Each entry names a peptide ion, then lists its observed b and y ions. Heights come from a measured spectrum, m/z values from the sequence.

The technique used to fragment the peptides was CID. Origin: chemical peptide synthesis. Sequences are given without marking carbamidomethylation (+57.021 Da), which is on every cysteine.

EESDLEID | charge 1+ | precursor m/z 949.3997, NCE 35
    m/z:461.151, rel_int:0.020, id:b4
    m/z:489.255, rel_int:0.010, id:y4
    m/z:574.235, rel_int:0.140, id:b5
    m/z:691.314, rel_int:0.030, id:y6
    m/z:703.278, rel_int:0.520, id:b6
    m/z:816.362, rel_int:1.000, id:b7

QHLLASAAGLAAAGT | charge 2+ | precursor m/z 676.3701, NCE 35
    m/z:248.124, rel_int:0.036, id:y3
    m/z:319.161, rel_int:0.055, id:y4
    m/z:379.209, rel_int:0.055, id:b3
    m/z:390.198, rel_int:0.109, id:y5
    m/z:481.775, rel_int:0.073, id:b10++
    m/z:492.293, rel_int:0.055, id:b4
    m/z:503.282, rel_int:0.127, id:y6
    m/z:517.293, rel_int:0.473, id:b11++
    m/z:552.812, rel_int:1.000, id:b12++
    m/z:560.304, rel_int:0.255, id:y7
    m/z:563.330, rel_int:0.146, id:b5
    m/z:588.330, rel_int:0.854, id:b13++
    m/z:616.841, rel_int:0.400, id:b14++
    m/z:631.341, rel_int:0.127, id:y8
    m/z:650.362, rel_int:0.091, id:b6
    m/z:702.378, rel_int:0.036, id:y9
    m/z:721.399, rel_int:0.109, id:b7
    m/z:789.410, rel_int:0.091, id:y10
    m/z:792.436, rel_int:0.218, id:b8
    m/z:849.458, rel_int:0.073, id:b9
    m/z:860.447, rel_int:0.055, id:y11
    m/z:962.542, rel_int:0.436, id:b10
    m/z:973.531, rel_int:0.036, id:y12
    m/z:1033.579, rel_int:0.382, id:b11
    m/z:1086.615, rel_int:0.036, id:y13
    m/z:1104.616, rel_int:0.236, id:b12
    m/z:1175.653, rel_int:0.055, id:b13

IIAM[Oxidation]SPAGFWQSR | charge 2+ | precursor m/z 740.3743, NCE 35
    m/z:227.175, rel_int:0.050, id:b2
    m/z:262.151, rel_int:0.060, id:y2
    m/z:298.213, rel_int:0.040, id:b3
    m/z:390.210, rel_int:0.110, id:y3
    m/z:445.248, rel_int:0.090, id:b4
    m/z:474.738, rel_int:0.050, id:y8++
    m/z:518.254, rel_int:0.090, id:y9++
    m/z:532.280, rel_int:0.180, id:b5
    m/z:576.289, rel_int:0.400, id:y4
    m/z:591.772, rel_int:0.160, id:y10++
    m/z:627.290, rel_int:1.000, id:y11++
    m/z:629.333, rel_int:0.050, id:b6
    m/z:683.832, rel_int:0.110, id:y12++
    m/z:700.370, rel_int:0.120, id:b7
    m/z:723.357, rel_int:0.360, id:y5
    m/z:757.391, rel_int:0.040, id:b8
    m/z:780.379, rel_int:0.210, id:y6
    m/z:851.416, rel_int:0.060, id:y7
    m/z:904.460, rel_int:0.200, id:b9
    m/z:948.469, rel_int:0.760, id:y8
    m/z:1035.501, rel_int:0.540, id:y9
    m/z:1090.539, rel_int:0.090, id:b10
    m/z:1182.536, rel_int:0.100, id:y10
    m/z:1218.598, rel_int:0.080, id:b11
    m/z:1253.573, rel_int:0.190, id:y11
    m/z:1305.630, rel_int:0.040, id:b12

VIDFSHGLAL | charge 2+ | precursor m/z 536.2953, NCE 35
    m/z:203.139, rel_int:0.270, id:y2
    m/z:213.160, rel_int:0.220, id:b2
    m/z:328.187, rel_int:0.090, id:b3
    m/z:373.245, rel_int:0.010, id:y4
    m/z:430.219, rel_int:0.020, id:y8++
    m/z:435.229, rel_int:0.050, id:b8++
    m/z:470.748, rel_int:0.480, id:b9++
    m/z:475.255, rel_int:0.030, id:b4
    m/z:486.761, rel_int:0.040, id:y9++
    m/z:510.303, rel_int:0.020, id:y5
    m/z:597.336, rel_int:0.080, id:y6
    m/z:699.346, rel_int:0.030, id:b6
    m/z:744.404, rel_int:0.130, id:y7
    m/z:756.367, rel_int:0.010, id:b7
    m/z:859.431, rel_int:1.000, id:y8
    m/z:869.452, rel_int:0.750, id:b8
    m/z:940.489, rel_int:0.480, id:b9
    m/z:972.515, rel_int:0.030, id:y9

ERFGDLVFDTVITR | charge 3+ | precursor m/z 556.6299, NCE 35
    m/z:276.167, rel_int:0.167, id:y2
    m/z:359.680, rel_int:0.083, id:b6++
    m/z:409.214, rel_int:0.292, id:b7++
    m/z:426.235, rel_int:0.250, id:y7++
    m/z:482.748, rel_int:0.208, id:b8++
    m/z:490.241, rel_int:0.458, id:b4
    m/z:540.261, rel_int:0.333, id:b9++
    m/z:589.824, rel_int:1.000, id:y10++
    m/z:590.785, rel_int:0.083, id:b10++
    m/z:696.862, rel_int:0.292, id:b12++
    m/z:704.394, rel_int:0.125, id:y6
    m/z:718.352, rel_int:0.125, id:b6
    m/z:817.420, rel_int:0.250, id:b7
    m/z:851.462, rel_int:0.083, id:y7
    m/z:1079.516, rel_int:0.042, id:b9

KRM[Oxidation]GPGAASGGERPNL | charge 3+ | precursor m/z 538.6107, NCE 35
    m/z:245.134, rel_int:0.020, id:b4++
    m/z:246.145, rel_int:0.010, id:y2
    m/z:285.203, rel_int:0.020, id:b2
    m/z:293.660, rel_int:0.020, id:b5++
    m/z:314.674, rel_int:0.010, id:y5++
    m/z:322.171, rel_int:0.050, id:b6++
    m/z:343.198, rel_int:0.130, id:y3
    m/z:357.689, rel_int:0.280, id:b7++
    m/z:371.696, rel_int:0.040, id:y7++
    m/z:393.208, rel_int:0.310, id:b8++
    m/z:415.212, rel_int:0.110, id:y8++
    m/z:432.239, rel_int:0.020, id:b3
    m/z:436.724, rel_int:0.300, id:b9++
    m/z:450.730, rel_int:0.040, id:y9++
    m/z:465.235, rel_int:0.130, id:b10++
    m/z:486.249, rel_int:0.060, id:y10++
    m/z:489.260, rel_int:0.150, id:b4
    m/z:493.745, rel_int:0.090, id:b11++
    m/z:499.299, rel_int:0.100, id:y4
    m/z:558.267, rel_int:0.060, id:b12++
    m/z:563.286, rel_int:0.030, id:y12++
    m/z:586.313, rel_int:0.040, id:b5
    m/z:591.797, rel_int:0.020, id:y13++
    m/z:628.341, rel_int:0.120, id:y5
    m/z:636.317, rel_int:0.130, id:b13++
    m/z:643.334, rel_int:0.040, id:b6
    m/z:665.314, rel_int:0.020, id:y14++
    m/z:684.844, rel_int:0.030, id:b14++
    m/z:685.363, rel_int:0.330, id:y6
    m/z:714.372, rel_int:0.090, id:b7
    m/z:741.865, rel_int:0.080, id:b15++
    m/z:742.384, rel_int:1.000, id:y7
    m/z:743.365, rel_int:0.480, id:y15++
    m/z:785.409, rel_int:0.080, id:b8
    m/z:829.416, rel_int:0.670, id:y8
    m/z:900.453, rel_int:0.160, id:y9
    m/z:971.490, rel_int:0.020, id:y10
    m/z:1028.512, rel_int:0.010, id:y11

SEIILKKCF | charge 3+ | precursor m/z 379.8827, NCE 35
    m/z:166.086, rel_int:0.020, id:y1
    m/z:217.082, rel_int:0.130, id:b2
    m/z:330.166, rel_int:0.020, id:b3
    m/z:348.199, rel_int:0.020, id:y5++
    m/z:404.741, rel_int:0.070, id:y6++
    m/z:461.283, rel_int:1.000, id:y7++
    m/z:486.781, rel_int:0.020, id:b8++
    m/z:525.804, rel_int:0.070, id:y8++
    m/z:695.391, rel_int:0.020, id:y5

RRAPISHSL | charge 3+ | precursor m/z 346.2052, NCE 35
    m/z:132.102, rel_int:0.050, id:y1
    m/z:157.108, rel_int:0.010, id:b2++
    m/z:178.600, rel_int:0.020, id:y3++
    m/z:192.627, rel_int:0.020, id:b3++
    m/z:219.134, rel_int:0.210, id:y2
    m/z:297.695, rel_int:0.020, id:b5++
    m/z:409.741, rel_int:1.000, id:b7++
    m/z:443.225, rel_int:0.010, id:y4
    m/z:453.257, rel_int:0.270, id:b8++

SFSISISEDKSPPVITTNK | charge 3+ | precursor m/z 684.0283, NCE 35
    m/z:235.108, rel_int:0.060, id:b2
    m/z:322.140, rel_int:0.030, id:b3
    m/z:338.205, rel_int:0.020, id:y6++
    m/z:386.732, rel_int:0.020, id:y7++
    m/z:435.224, rel_int:0.400, id:b4
    m/z:463.251, rel_int:0.050, id:y4
    m/z:478.774, rel_int:0.030, id:y9++
    m/z:522.256, rel_int:0.010, id:b5
    m/z:542.822, rel_int:0.020, id:y10++
    m/z:576.335, rel_int:0.060, id:y5
    m/z:591.288, rel_int:0.070, id:b11++
    m/z:600.335, rel_int:0.240, id:y11++
    m/z:635.340, rel_int:0.030, id:b6
    m/z:639.814, rel_int:0.110, id:b12++
    m/z:664.856, rel_int:0.080, id:y12++
    m/z:675.404, rel_int:0.190, id:y6
    m/z:708.372, rel_int:0.110, id:y13++
    m/z:722.372, rel_int:0.020, id:b7
    m/z:737.875, rel_int:0.010, id:b14++
    m/z:764.914, rel_int:0.080, id:y14++
    m/z:772.456, rel_int:0.150, id:y7
    m/z:794.417, rel_int:0.050, id:b15++
    m/z:808.430, rel_int:0.280, id:y15++
    m/z:851.415, rel_int:0.030, id:b8
    m/z:864.973, rel_int:0.170, id:y16++
    m/z:869.509, rel_int:0.080, id:y8
    m/z:895.465, rel_int:0.050, id:b17++
    m/z:908.489, rel_int:1.000, id:y17++
    m/z:952.486, rel_int:0.030, id:b18++
    m/z:956.541, rel_int:0.030, id:y9
    m/z:1094.536, rel_int:0.030, id:b10
    m/z:1181.568, rel_int:0.160, id:b11

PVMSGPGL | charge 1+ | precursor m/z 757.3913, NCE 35
    m/z:286.176, rel_int:0.580, id:y3
    m/z:328.169, rel_int:0.100, id:b3
    m/z:343.198, rel_int:0.300, id:y4
    m/z:415.201, rel_int:0.310, id:b4
    m/z:430.230, rel_int:0.680, id:y5
    m/z:472.222, rel_int:0.640, id:b5
    m/z:561.270, rel_int:1.000, id:y6
    m/z:569.275, rel_int:0.090, id:b6
    m/z:626.297, rel_int:0.240, id:b7
    m/z:660.339, rel_int:0.050, id:y7

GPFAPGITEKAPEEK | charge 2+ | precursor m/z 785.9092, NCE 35
    m/z:276.155, rel_int:0.050, id:y2
    m/z:302.150, rel_int:0.060, id:b3
    m/z:373.187, rel_int:0.120, id:b4
    m/z:470.240, rel_int:0.020, id:b5
    m/z:502.251, rel_int:0.190, id:y4
    m/z:522.782, rel_int:0.020, id:y9++
    m/z:527.261, rel_int:0.030, id:b6
    m/z:551.293, rel_int:0.020, id:y10++
    m/z:573.288, rel_int:0.110, id:y5
    m/z:599.819, rel_int:0.540, id:y11++
    m/z:635.338, rel_int:0.310, id:y12++
    m/z:640.345, rel_int:0.090, id:b7
    m/z:648.335, rel_int:0.020, id:b13++
    m/z:701.383, rel_int:0.100, id:y6
    m/z:708.872, rel_int:0.050, id:y13++
    m/z:712.856, rel_int:0.120, id:b14++
    m/z:741.393, rel_int:0.080, id:b8
    m/z:757.398, rel_int:0.220, id:y14++
    m/z:830.425, rel_int:0.060, id:y7
    m/z:870.436, rel_int:0.040, id:b9
    m/z:931.473, rel_int:0.230, id:y8
    m/z:998.531, rel_int:0.060, id:b10
    m/z:1044.557, rel_int:0.040, id:y9
    m/z:1069.568, rel_int:0.200, id:b11
    m/z:1101.579, rel_int:0.080, id:y10
    m/z:1198.631, rel_int:1.000, id:y11
    m/z:1269.668, rel_int:0.060, id:y12
    m/z:1295.663, rel_int:0.110, id:b13
    m/z:1416.737, rel_int:0.020, id:y13
    m/z:1424.706, rel_int:0.040, id:b14

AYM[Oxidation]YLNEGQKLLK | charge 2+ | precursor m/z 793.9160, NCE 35
    m/z:235.108, rel_int:0.020, id:b2
    m/z:260.197, rel_int:0.120, id:y2
    m/z:373.281, rel_int:0.200, id:y3
    m/z:382.143, rel_int:0.280, id:b3
    m/z:465.274, rel_int:0.010, id:y8++
    m/z:501.376, rel_int:0.100, id:y4
    m/z:521.816, rel_int:0.030, id:y9++
    m/z:545.206, rel_int:0.180, id:b4
    m/z:603.348, rel_int:0.080, id:y10++
    m/z:607.779, rel_int:0.060, id:b10++
    m/z:629.434, rel_int:0.080, id:y5
    m/z:658.291, rel_int:0.260, id:b5
    m/z:664.321, rel_int:0.090, id:b11++
    m/z:676.866, rel_int:0.610, id:y11++
    m/z:686.456, rel_int:0.520, id:y6
    m/z:720.863, rel_int:0.050, id:b12++
    m/z:758.397, rel_int:0.170, id:y12++
    m/z:772.333, rel_int:0.130, id:b6
    m/z:815.499, rel_int:0.220, id:y7
    m/z:901.376, rel_int:0.180, id:b7
    m/z:929.541, rel_int:1.000, id:y8
    m/z:958.398, rel_int:0.030, id:b8
    m/z:1042.625, rel_int:0.470, id:y9
    m/z:1086.456, rel_int:0.160, id:b9
    m/z:1205.689, rel_int:0.520, id:y10
    m/z:1214.551, rel_int:0.150, id:b10
    m/z:1327.635, rel_int:0.310, id:b11
    m/z:1352.724, rel_int:0.060, id:y11
    m/z:1440.719, rel_int:0.360, id:b12

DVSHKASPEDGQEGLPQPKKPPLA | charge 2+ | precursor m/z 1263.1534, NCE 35
    m/z:397.245, rel_int:0.210, id:y4
    m/z:439.194, rel_int:0.030, id:b4
    m/z:525.340, rel_int:0.070, id:y5
    m/z:567.289, rel_int:0.120, id:b5
    m/z:638.326, rel_int:0.080, id:b6
    m/z:719.316, rel_int:0.020, id:b14++
    m/z:725.358, rel_int:0.140, id:b7
    m/z:750.487, rel_int:0.200, id:y7
    m/z:822.410, rel_int:0.010, id:b8
    m/z:852.452, rel_int:0.030, id:y16++
    m/z:878.546, rel_int:0.010, id:y8
    m/z:888.413, rel_int:0.010, id:b17++
    m/z:951.453, rel_int:0.110, id:b9
    m/z:975.599, rel_int:0.240, id:y9
    m/z:980.013, rel_int:0.020, id:y19++
    m/z:1000.987, rel_int:0.020, id:b19++
    m/z:1044.060, rel_int:0.070, id:y20++
    m/z:1065.035, rel_int:0.260, id:b20++
    m/z:1066.480, rel_int:0.950, id:b10
    m/z:1088.683, rel_int:0.020, id:y10
    m/z:1112.590, rel_int:0.090, id:y21++
    m/z:1113.561, rel_int:0.070, id:b21++
    m/z:1123.501, rel_int:0.020, id:b11
    m/z:1145.704, rel_int:0.180, id:y11
    m/z:1156.106, rel_int:0.190, id:y22++
    m/z:1162.088, rel_int:0.040, id:b22++
    m/z:1205.640, rel_int:0.440, id:y23++
    m/z:1218.630, rel_int:0.160, id:b23++
    m/z:1251.560, rel_int:0.010, id:b12
    m/z:1274.747, rel_int:0.010, id:y12
    m/z:1380.603, rel_int:0.120, id:b13
    m/z:1437.624, rel_int:0.030, id:b14
    m/z:1459.827, rel_int:1.000, id:y14
    m/z:1550.708, rel_int:0.280, id:b15
    m/z:1574.854, rel_int:0.070, id:y15
    m/z:1647.761, rel_int:0.010, id:b16
    m/z:1775.819, rel_int:0.180, id:b17
    m/z:1800.949, rel_int:0.190, id:y17
    m/z:1887.981, rel_int:0.110, id:y18
    m/z:1959.018, rel_int:0.120, id:y19

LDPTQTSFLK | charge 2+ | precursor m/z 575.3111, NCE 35
    m/z:229.118, rel_int:0.070, id:b2
    m/z:461.256, rel_int:1.000, id:y8++
    m/z:494.297, rel_int:0.020, id:y4
    m/z:518.769, rel_int:0.040, id:y9++
    m/z:555.277, rel_int:0.010, id:b5
    m/z:595.345, rel_int:0.030, id:y5
    m/z:723.404, rel_int:0.030, id:y6
    m/z:824.451, rel_int:0.020, id:y7
    m/z:921.504, rel_int:0.250, id:y8
    m/z:1003.509, rel_int:0.020, id:b9